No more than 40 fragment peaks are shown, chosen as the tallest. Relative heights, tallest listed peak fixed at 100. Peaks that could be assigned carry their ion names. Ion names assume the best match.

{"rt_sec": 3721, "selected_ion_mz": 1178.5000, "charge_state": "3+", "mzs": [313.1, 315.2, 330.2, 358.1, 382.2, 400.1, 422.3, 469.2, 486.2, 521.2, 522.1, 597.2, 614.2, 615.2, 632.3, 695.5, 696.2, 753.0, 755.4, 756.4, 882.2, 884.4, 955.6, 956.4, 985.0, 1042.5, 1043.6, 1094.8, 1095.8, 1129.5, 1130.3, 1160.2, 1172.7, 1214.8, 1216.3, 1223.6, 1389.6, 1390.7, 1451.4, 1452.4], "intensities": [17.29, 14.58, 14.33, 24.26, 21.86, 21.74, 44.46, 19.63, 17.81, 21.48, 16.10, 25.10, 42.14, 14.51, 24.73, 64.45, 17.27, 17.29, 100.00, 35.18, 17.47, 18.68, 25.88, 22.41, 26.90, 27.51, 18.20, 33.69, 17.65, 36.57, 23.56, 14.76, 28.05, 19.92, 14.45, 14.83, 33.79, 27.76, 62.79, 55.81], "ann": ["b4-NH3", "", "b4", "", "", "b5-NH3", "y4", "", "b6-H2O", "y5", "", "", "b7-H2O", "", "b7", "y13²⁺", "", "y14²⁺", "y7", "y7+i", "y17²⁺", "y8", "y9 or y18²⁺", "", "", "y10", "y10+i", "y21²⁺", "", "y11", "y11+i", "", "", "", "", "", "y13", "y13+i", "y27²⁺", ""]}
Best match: QGSGSSQPMEVQEGYGFGSDDPYSSAEPHVSGMK selected as M+1
Confidence: moderate
Competing matches: none
Measured neutral mass: 3532.478 Da (M+1 peak)

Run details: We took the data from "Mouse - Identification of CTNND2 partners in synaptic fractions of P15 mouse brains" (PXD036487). Source organism: Mus musculus. Sample conditions: strain: Swiss; material: brain synaptic membrane fraction; time: postnatal day 15. Peptides were produced with trypsin as the protease. Mass spectrometer Orbitrap Fusion, fragmentation HCD. Fragment tolerance: 0.5 m/z.